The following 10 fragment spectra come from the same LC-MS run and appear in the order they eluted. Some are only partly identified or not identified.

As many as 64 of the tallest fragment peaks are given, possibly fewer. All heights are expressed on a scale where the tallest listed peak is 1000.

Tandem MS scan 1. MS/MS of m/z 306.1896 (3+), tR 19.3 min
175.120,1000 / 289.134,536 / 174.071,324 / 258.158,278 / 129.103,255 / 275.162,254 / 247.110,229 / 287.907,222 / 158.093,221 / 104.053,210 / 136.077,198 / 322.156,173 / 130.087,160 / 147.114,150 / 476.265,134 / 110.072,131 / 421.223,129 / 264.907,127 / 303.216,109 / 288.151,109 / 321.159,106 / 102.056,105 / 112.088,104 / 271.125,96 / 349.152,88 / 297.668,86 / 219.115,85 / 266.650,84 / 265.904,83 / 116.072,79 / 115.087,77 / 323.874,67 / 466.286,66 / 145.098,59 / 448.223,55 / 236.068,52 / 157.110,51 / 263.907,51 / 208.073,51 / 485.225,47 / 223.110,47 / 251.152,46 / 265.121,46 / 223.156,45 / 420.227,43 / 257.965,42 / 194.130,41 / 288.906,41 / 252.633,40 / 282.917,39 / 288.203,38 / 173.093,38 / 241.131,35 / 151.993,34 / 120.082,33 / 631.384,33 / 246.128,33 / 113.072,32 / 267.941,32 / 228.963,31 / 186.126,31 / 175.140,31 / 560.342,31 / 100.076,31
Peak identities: 102.056 immonium E, 129.103 y1-H2O, 130.087 y1-NH3, 147.114 y1, 560.342 y4, 631.384 y5
Call: IATAVEK[Carbamidomethyl]K - 0.25 or TALAVAKDK - 0.05
More than one peptide fits the precursor and some of the fragments.
Precursor neutral mass: 915.547 Da

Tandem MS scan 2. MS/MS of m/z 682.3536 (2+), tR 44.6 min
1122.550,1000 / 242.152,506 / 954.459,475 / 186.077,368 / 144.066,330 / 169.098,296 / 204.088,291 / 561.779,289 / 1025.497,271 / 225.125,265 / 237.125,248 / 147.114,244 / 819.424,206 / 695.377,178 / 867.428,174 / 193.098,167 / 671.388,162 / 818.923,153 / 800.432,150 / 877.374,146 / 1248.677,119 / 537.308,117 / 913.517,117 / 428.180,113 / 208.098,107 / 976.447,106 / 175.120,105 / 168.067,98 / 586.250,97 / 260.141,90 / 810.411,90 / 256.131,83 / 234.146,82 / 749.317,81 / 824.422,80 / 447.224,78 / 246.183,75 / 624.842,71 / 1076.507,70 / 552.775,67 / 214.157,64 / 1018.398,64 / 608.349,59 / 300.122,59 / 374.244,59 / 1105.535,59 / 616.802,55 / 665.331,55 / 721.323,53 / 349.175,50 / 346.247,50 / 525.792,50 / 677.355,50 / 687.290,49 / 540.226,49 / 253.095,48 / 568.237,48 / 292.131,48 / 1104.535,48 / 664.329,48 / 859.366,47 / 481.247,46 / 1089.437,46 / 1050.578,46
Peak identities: 147.114 y1, 169.098 int PA, 214.157 a2, 225.125 b2-NH3, 242.152 b2, 246.183 y2, 256.131 int PAS, 292.131 int YQ, 374.244 y3, 428.180 int PASGD, 537.308 y4, 552.775 y11-H2O^2, 561.779 y11^2, 608.349 y5, 616.802 y12-H2O^2, 695.377 y6, 810.411 y7, 867.428 y8, 954.459 y9, 1025.497 y10, 1104.535 y11-H2O, 1105.535 y11-H2O M+1, 1122.550 y11
Call: IQPASGDSAYQVK - 0.99
Mods: none
Precursor neutral mass: 1362.693 Da
Peptide ends: one end was not made by the enzyme

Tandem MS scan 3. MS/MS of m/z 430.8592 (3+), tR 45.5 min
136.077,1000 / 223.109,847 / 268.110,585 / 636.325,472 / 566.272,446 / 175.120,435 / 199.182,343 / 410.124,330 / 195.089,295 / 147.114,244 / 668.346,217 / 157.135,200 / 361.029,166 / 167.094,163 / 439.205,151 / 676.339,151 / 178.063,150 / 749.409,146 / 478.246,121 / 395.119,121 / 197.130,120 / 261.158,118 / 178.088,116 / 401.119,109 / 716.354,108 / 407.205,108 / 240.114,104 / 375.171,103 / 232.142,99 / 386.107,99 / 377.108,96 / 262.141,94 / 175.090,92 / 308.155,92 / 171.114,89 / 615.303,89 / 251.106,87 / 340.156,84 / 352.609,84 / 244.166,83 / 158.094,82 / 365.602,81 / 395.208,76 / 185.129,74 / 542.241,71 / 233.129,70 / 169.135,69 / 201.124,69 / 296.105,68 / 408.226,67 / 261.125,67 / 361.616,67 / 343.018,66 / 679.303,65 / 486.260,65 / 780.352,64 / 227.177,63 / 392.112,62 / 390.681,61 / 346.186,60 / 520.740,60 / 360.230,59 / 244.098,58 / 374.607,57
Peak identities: 136.077 immonium Y, 158.094 y1-NH3, 175.120 y1, 223.109 a2, 232.142 y2, 251.106 b2, 308.155 y5-CH4SO^2, 340.156 y5^2, 375.171 b6^2, 390.681 y6^2, 395.208 y3, 407.205 y7-CH4SO^2, 439.205 y7^2, 478.246 y4-CH4SO, 520.740 y8^2, 542.241 y4, 615.303 y5-CH4SO, 679.303 y5, 716.354 y6-CH4SO, 780.352 y6
Call: SYYPTHM[Oxidation]YGR - 0.99
Mods: oxidation on M7
Precursor neutral mass: 1289.556 Da
Peptide ends: one end was not made by the enzyme

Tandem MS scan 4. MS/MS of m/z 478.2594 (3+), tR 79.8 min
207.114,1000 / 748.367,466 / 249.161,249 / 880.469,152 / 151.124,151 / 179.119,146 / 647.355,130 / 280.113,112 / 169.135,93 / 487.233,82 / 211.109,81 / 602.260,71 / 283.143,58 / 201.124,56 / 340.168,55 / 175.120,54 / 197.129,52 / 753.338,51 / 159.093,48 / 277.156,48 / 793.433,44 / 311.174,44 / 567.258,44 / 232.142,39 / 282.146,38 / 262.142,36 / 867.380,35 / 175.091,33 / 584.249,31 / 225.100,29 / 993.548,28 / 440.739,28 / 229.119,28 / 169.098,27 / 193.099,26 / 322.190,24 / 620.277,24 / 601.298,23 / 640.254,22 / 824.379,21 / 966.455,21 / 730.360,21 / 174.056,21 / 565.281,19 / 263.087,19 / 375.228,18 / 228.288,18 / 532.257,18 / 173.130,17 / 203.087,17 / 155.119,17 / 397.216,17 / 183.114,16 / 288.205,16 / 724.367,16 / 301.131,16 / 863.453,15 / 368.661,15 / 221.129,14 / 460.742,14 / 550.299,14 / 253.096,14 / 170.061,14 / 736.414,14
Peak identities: 175.120 y1, 249.161 a2, 277.156 b2, 288.205 y2, 397.216 y7^2, 440.739 y8^2, 736.414 y6, 793.433 y7, 863.453 y8-NH3, 880.469 y8, 993.548 y9
Call: YIYLSGTD[Dehydrated]HIIR - 0.45 or YIYLSGT[Dehydrated]DHIIR - 0.30
Positional isomers that this scan does not fully resolve.
Precursor neutral mass: 1431.756 Da

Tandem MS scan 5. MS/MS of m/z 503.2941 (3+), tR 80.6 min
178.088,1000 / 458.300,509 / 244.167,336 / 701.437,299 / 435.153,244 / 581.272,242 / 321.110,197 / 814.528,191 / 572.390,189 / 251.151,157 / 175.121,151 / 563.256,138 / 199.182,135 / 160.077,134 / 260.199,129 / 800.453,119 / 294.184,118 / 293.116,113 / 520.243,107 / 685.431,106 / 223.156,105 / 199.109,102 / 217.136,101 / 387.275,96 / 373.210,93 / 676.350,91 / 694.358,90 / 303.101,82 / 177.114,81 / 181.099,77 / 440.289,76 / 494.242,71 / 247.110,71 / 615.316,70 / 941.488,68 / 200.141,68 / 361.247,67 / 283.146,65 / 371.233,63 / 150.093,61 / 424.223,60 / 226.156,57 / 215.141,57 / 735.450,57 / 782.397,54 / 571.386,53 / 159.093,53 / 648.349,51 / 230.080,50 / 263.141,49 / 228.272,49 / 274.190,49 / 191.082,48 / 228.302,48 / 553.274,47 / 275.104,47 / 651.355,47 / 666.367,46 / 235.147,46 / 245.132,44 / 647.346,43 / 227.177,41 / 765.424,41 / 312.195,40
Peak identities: 175.121 y1, 223.156 a2, 251.151 b2, 274.190 y2, 387.275 y3, 494.242 b4, 553.274 a5, 563.256 b5-H2O, 572.390 y4, 581.272 b5, 666.367 a6, 676.350 b6-H2O, 694.358 b6, 701.437 y5, 814.528 y6
Call: HLENSLIEK[Carbamidomethyl]LVR - 0.75
Precursor neutral mass: 1506.860 Da

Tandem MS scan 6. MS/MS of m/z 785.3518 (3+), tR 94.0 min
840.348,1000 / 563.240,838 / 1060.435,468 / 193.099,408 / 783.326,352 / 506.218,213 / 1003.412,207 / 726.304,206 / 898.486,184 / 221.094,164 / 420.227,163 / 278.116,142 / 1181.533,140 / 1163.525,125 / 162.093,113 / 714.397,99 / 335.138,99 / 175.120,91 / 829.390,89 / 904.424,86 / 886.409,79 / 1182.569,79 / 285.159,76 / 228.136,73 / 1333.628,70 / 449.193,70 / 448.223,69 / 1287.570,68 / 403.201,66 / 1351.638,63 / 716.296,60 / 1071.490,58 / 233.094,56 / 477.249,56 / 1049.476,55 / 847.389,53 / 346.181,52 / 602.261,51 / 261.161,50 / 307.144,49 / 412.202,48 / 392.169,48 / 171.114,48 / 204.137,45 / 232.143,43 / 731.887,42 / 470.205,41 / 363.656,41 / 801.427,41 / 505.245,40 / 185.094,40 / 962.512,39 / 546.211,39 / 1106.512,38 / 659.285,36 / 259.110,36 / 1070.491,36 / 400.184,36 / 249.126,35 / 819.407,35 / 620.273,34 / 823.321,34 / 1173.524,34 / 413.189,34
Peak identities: 171.114 int GL, 175.120 y1, 193.099 a2, 221.094 b2, 228.136 int GGL, 232.143 y2, 278.116 b3, 285.159 int GGLG, 307.144 a4, 335.138 b4, 363.656 y7^2, 420.227 a5, 448.223 b5, 449.193 y4, 477.249 a6, 505.245 b6, 506.218 y5, 546.211 y6-NH3, 563.240 y6, 602.261 b7-H2O, 620.273 b7, 659.285 b8-H2O, 726.304 y7, 783.326 y8, 823.321 y9-NH3, 829.390 b10-H2O, 840.348 y9, 886.409 b11-H2O, 904.424 b11, 1003.412 y10, 1049.476 b12-H2O, 1060.435 y11, 1163.525 b14-H2O, 1173.524 y12, 1181.533 b14, 1287.570 y14, 1333.628 b16-H2O, 1351.638 b16
Call: GYGGLGDGGLGYGGLGYGGYGGGC[Carbamidomethyl]GR - 0.75
Precursor neutral mass: 2353.034 Da

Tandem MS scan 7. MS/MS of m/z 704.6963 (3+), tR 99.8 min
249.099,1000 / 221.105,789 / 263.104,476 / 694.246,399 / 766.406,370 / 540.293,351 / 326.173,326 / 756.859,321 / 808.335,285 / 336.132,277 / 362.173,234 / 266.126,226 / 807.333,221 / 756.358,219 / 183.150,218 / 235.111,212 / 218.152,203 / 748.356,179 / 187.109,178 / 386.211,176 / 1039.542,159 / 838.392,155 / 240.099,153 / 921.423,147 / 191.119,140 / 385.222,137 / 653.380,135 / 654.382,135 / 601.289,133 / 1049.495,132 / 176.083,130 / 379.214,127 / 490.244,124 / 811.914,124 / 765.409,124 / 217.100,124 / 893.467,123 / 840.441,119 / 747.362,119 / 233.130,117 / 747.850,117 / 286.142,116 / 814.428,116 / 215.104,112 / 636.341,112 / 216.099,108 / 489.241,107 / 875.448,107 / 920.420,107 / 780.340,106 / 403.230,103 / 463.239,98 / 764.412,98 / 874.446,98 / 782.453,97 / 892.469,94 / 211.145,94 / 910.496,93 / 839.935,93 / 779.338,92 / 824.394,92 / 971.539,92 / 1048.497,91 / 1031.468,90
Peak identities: 218.152 y2, 235.111 a2, 263.104 b2, 362.173 b3, 636.341 y12^2, 766.406 y14^2, 839.935 y15^2, 840.441 y15^2 M+1, 875.448 y16^2, 971.539 y9
Call: FDVAFPYGDKHDAFVALAK with an M+1 precursor - 0.90
Mods: none
Taxon: Bombyx mori
Precursor neutral mass: 2111.067 Da (M+1 peak)

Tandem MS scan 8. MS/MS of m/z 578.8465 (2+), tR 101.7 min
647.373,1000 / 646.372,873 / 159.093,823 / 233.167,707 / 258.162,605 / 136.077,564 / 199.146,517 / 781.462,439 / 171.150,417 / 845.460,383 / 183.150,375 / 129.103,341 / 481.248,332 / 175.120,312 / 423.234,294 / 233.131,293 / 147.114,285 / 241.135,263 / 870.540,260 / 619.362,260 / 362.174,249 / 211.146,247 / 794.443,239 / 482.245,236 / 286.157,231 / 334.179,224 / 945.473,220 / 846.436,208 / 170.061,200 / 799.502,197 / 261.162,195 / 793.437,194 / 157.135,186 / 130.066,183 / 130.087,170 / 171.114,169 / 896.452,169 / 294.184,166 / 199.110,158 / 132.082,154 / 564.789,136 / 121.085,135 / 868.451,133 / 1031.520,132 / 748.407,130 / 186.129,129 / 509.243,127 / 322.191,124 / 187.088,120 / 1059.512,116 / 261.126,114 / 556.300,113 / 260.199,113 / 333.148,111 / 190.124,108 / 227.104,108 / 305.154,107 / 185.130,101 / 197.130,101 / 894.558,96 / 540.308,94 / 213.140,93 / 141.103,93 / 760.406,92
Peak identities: 129.103 y1-H2O, 130.087 y1-NH3, 147.114 y1, 159.093 immonium W, 258.162 a2, 260.199 y2, 286.157 b2, 799.502 y7, 870.540 y8
Call: WVAPTLVELK with an M+1 precursor - 0.65 or VVLPELAM[Oxidation]LR - 0.10
More than one peptide fits the precursor and some of the fragments.
Precursor neutral mass: 1155.678 Da (M+1 peak)

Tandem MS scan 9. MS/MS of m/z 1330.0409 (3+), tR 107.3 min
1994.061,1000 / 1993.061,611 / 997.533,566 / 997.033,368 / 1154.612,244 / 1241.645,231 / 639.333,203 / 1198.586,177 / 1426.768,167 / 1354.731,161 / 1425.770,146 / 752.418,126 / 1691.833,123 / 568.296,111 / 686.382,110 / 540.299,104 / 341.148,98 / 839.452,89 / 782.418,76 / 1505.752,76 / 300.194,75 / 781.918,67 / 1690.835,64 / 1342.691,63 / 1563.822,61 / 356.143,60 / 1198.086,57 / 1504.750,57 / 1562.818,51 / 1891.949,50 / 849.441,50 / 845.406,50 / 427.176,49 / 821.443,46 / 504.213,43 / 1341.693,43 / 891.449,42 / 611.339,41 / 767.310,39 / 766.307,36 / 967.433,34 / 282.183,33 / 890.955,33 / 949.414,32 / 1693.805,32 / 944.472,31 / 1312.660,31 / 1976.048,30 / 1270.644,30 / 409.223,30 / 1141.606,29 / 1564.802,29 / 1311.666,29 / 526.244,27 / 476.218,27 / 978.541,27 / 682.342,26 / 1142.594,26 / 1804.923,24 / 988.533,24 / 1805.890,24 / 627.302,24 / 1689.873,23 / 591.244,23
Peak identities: none made
Call: unidentified
Precursor neutral mass: 3987.101 Da

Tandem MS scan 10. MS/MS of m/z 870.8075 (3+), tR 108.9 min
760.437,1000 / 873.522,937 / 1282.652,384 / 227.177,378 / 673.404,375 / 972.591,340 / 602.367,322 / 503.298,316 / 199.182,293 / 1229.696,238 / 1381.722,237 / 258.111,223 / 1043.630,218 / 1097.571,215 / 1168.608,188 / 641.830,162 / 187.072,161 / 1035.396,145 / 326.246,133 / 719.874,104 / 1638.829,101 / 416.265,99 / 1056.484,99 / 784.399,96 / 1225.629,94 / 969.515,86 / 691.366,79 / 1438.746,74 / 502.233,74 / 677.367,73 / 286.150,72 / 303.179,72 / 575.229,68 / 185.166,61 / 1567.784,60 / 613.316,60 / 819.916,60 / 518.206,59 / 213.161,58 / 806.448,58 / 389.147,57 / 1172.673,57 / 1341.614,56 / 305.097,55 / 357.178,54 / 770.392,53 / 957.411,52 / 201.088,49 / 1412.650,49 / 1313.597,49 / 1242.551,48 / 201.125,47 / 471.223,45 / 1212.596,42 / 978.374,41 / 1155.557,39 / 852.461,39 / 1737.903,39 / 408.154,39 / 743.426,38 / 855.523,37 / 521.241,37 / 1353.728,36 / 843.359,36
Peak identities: 185.166 int LV-CO, 187.072 int GE, 199.182 a2, 201.088 int EA, 201.125 int LS, 213.161 int LV, 227.177 b2, 258.111 int GEA, 286.150 y2-NH3, 303.179 y2, 326.246 b3, 357.178 int VGEA, 416.265 y3, 503.298 y4, 602.367 y5, 613.316 b11^2, 641.830 b12^2, 673.404 y6, 691.366 b13^2, 719.874 b14^2, 760.437 y7, 784.399 b15^2, 806.448 b7, 819.916 b16^2, 873.522 y8, 969.515 b8, 972.591 y9, 1043.630 y10, 1097.571 b9, 1168.608 b10, 1172.673 y11, 1225.629 b11, 1229.696 y12, 1282.652 b12, 1353.728 a13, 1381.722 b13, 1438.746 b14, 1567.784 b15, 1638.829 b16, 1737.903 b17
Call: ILVVEDHYQAGGVGEAVLSAVSLQR - 0.75
Precursor neutral mass: 2609.401 Da

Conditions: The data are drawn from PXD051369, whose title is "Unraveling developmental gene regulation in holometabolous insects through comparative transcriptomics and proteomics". In terms of species, the sample is from Bombyx mori. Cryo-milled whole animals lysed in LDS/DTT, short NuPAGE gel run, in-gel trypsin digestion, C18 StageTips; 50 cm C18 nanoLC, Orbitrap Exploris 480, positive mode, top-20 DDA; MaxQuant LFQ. Sample details: material: whole animal; time: egg, freshly laid (white); stage: egg. Digestion of the proteins employed trypsin. Fragmentation was carried out by HCD, with Orbitrap Exploris 480 as the instrument.